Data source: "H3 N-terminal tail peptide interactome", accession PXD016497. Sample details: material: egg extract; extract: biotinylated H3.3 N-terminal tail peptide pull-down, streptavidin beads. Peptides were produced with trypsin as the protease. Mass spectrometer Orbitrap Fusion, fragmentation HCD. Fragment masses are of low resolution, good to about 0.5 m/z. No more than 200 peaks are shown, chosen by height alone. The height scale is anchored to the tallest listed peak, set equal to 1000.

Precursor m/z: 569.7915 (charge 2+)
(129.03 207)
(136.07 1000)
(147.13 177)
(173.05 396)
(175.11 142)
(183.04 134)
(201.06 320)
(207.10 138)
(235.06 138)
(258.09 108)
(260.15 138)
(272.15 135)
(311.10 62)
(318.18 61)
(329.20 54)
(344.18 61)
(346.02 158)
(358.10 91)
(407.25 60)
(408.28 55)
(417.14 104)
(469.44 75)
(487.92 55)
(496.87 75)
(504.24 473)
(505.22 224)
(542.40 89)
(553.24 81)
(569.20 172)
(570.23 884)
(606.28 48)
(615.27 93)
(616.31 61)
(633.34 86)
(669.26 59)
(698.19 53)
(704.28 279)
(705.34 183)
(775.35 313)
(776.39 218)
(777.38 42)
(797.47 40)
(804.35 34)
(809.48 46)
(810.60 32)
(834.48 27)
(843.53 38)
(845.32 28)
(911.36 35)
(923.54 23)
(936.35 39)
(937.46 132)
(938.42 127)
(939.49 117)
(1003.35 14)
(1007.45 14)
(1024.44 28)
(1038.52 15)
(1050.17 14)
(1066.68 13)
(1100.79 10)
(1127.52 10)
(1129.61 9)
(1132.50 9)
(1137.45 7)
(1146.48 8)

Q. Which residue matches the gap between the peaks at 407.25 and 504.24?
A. Delta = 96.99; match: proline (P) (residue mass 97.05).

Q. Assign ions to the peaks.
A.
129.03,y1-18
136.07,immonium Y
147.13,y1
173.05,a2
183.04,b2-18
201.06,b2
260.15,y2
346.02,b3-18
407.25,y3
417.14,b4-18
504.24,y4
615.27,y5-18
633.34,y5
704.28,y6
775.35,y7
938.42,y8

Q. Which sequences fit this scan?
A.
1) EAYAAEPFLK | 0.99